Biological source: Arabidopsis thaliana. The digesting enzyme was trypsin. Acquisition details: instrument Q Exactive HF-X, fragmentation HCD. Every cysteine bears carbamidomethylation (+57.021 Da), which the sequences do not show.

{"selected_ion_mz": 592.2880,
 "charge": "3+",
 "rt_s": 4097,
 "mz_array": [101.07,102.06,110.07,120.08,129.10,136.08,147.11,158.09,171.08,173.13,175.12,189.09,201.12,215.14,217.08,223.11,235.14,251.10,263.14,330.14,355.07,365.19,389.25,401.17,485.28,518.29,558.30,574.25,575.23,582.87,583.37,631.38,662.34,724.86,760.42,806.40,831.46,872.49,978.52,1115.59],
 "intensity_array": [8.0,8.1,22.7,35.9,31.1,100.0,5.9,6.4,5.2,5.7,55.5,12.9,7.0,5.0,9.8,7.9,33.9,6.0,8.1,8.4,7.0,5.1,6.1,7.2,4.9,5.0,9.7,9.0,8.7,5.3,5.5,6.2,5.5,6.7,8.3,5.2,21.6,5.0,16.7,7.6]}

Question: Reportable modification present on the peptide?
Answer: Yes, the following: oxidation on M5.

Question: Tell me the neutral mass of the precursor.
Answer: The value is 1773.842 Da, the product of (m/z − 1.00728) and 3.

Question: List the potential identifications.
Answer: VYSYM[+15.9949]HFAELETLR (confident)

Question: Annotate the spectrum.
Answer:
imm E 102.06
imm H 110.07
imm F 120.08
imm Y 136.08
y1-NH3 158.09
y1 175.12
TL internal 215.14
YS-CO internal 223.11
a2 235.14
YS internal 251.10
b2 263.14
y3 389.25
y4 518.29
y9²⁺ 558.30
y5 631.38
y6 760.42
y7 831.46
y8 978.52
y9 1115.59

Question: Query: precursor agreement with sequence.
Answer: Compared with the calculated m/z (592.2871), the error amounts to +1.4 ppm.

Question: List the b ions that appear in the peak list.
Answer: b2.

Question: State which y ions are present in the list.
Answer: y1, y3, y4, y5, y6, y7, y8 and y9.